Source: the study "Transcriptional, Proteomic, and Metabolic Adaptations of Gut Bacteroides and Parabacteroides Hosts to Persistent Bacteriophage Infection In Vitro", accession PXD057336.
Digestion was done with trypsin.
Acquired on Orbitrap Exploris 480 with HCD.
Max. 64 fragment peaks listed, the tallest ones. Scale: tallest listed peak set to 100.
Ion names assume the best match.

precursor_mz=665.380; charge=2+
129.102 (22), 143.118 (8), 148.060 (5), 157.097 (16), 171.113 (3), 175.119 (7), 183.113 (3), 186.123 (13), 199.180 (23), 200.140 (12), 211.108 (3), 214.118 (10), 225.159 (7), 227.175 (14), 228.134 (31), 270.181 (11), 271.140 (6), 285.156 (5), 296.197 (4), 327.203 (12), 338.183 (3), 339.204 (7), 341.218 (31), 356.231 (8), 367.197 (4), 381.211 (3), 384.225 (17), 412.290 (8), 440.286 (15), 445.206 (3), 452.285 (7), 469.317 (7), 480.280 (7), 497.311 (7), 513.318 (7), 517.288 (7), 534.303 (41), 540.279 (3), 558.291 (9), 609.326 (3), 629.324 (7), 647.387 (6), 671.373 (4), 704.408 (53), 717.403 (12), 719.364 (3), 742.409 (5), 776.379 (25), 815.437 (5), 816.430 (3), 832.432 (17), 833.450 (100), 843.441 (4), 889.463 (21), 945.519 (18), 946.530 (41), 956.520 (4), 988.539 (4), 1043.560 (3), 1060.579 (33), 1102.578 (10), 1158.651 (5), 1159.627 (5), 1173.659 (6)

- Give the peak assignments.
  175.119 [y1 +R] | 338.183 [y2 +Y] | 534.303 [y4 +PV] | 647.387 [y5 +L] | 704.408 [y6 +G] | 833.450 [y7 +E] | 946.530 [y8 +I] | 1060.579 [y9 +N] | 1173.659 [y10 +L] | 157.097 [b2 +GV] | 270.181 [b3 +L] | 384.225 [b4 +N] | 497.311 [b5 +I] | 815.437 [y7-H2O] | 816.430 [y7-NH3] | 1043.560 [y9-NH3] | 367.197 [b4-NH3] | 480.280 [b5-NH3] | 609.326 [b6-NH3] | 129.102 [a2] | 356.231 [a4] | 469.317 [a5] | 143.118 [int GL-CO] | 171.113 [int GL] | 200.140 [int LN-CO] | 228.134 [int LN] | 327.203 [int VLN]

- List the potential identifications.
  - GVLNIEGLPVYR, probability 0.99
Probable second peptide in the scan: IINVLGSDGKLAE/2 at m/z 664.87, with 148.060 [y1] | 227.175 [b2] | 341.218 [b3] | 440.286 [b4] | 776.379 [y8] | 889.463 [y9] | 1102.578 [y11]